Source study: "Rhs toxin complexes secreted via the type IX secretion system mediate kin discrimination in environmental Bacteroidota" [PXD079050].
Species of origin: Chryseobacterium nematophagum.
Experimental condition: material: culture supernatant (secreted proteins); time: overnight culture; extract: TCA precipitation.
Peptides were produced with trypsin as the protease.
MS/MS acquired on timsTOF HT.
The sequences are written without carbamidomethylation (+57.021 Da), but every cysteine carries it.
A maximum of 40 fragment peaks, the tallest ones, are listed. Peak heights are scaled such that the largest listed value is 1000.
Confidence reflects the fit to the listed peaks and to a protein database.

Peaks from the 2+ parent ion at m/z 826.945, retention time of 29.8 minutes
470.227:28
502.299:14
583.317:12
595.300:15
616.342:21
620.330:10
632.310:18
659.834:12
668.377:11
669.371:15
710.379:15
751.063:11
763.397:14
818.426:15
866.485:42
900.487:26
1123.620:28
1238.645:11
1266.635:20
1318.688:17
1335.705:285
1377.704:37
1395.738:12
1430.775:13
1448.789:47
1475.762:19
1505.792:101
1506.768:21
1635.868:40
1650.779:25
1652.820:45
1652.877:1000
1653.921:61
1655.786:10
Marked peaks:
| m/z | ion |
|---|---|
| 470.227 | internal-PDEK |
| 502.299 | y(4) |
| 616.342 | y(5) |
| 659.834 | y(11)-NH3²⁺ |
| 818.426 | prec-NH3²⁺ |
| 866.485 | y(7) |
| 900.487 | b(8) |
| 1123.620 | y(9) |
| 1238.645 | y(10) |
| 1318.688 | y(11)-NH3 |
| 1335.705 | y(11) |
| 1430.775 | y(12)-H2O |
| 1448.789 | y(12) |
| 1505.792 | y(13) |
| 1506.768 | b(13) |
| 1652.877 | prec |
Peptide call: FGLPDEKIHNNIQK
Conf.: 99%
PTMs: none | Theoretical neutral mass: 1651.8682 Da | Intensity explained: 81% | Source protein: Beta-ketoacyl-[acyl-carrier-protein] synthase III (fabH, A0A3M7L9Y4) | Protein positions: 281-294 | Taxon: Chryseobacterium nematophagum | Order not shown by the fragments: E6-K7, N11-Q13